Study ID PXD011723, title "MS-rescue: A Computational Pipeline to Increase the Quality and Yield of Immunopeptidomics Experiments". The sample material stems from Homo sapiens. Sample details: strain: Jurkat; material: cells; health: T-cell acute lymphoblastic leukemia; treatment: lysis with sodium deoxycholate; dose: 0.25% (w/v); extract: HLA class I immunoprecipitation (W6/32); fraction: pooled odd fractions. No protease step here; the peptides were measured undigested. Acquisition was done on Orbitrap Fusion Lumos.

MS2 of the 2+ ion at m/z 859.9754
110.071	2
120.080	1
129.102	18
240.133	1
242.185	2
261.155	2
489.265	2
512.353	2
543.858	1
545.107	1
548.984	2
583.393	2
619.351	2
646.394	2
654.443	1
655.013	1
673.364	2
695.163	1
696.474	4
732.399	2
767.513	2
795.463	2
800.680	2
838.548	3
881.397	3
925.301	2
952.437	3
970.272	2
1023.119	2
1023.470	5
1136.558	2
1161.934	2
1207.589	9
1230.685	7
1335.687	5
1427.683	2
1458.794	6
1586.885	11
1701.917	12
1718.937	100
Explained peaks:
mz,ion
261.155,y(2)
489.265,y(4)
512.353,b(5)
583.393,b(6)
696.474,b(7)
732.399,y(14)++
767.513,b(8)
838.548,b(9)
881.397,y(8)
952.437,y(9)
1023.470,y(10)
1136.558,y(11)
1207.589,y(12)
1230.685,b(13)
1335.687,y(13)
1458.794,b(15)
1586.885,b(16)
1718.937,precursor
Peptide: AALKKALAAGGYDVEKN
Confidence: very strong, 99%
Molecular formula: C76H127N21O24 | Error: -0.0 ppm | Matched intensity: 72% | Bond coverage: 10 of 16